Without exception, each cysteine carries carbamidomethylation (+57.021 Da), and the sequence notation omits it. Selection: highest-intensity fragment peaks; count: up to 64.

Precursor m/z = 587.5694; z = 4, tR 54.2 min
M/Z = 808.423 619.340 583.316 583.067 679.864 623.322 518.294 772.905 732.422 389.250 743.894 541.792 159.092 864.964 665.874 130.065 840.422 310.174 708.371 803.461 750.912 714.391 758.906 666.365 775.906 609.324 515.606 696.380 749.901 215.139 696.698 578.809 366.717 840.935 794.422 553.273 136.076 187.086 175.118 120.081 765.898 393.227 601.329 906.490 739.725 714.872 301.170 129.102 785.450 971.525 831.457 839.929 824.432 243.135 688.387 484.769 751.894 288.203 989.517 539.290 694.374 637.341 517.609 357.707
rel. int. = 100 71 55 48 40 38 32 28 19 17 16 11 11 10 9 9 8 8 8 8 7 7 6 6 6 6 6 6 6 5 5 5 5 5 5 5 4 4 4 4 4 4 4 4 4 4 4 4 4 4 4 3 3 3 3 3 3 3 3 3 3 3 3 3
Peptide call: IETLRFAHNYIWALTETLR (0.99)
Chemical formula: C109H167N29O29
Mass error: +0.0 ppm
Bonds covered: 14 of 18
Measured neutral mass: 2346.248 Da
Annotation:
mz,ion
175.118,y1+
288.203,y2+
389.250,y3+
518.294,y4+
619.340,y5+
310.174,y5++
732.422,y6+
366.717,y6++
803.461,y7+
758.906,y12++
794.422,y13++
243.135,b2+
484.769,b8++
541.792,b9++
623.322,b10++
679.864,b11++
772.905,b12++
515.606,b12+++
808.423,b13++
539.290,b13+++
864.964,b14++
601.329,y5-H2O+
301.170,y5-H2O++
357.707,y6-H2O++
785.450,y7-H2O+
393.227,y7-H2O++
971.525,y8-H2O+
749.901,y12-H2O++
906.490,b15-H2O++
215.139,a2+
583.067,precursor-H2O++++
583.316,precursor-NH3++++
120.081,F immonium
136.076,Y immonium
159.092,W immonium

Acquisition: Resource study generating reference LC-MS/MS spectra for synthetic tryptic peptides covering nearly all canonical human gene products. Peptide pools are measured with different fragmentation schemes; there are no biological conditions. Sample details: run type: standard. The experiment used HCD for fragmentation. Sample: chemically synthesised peptides.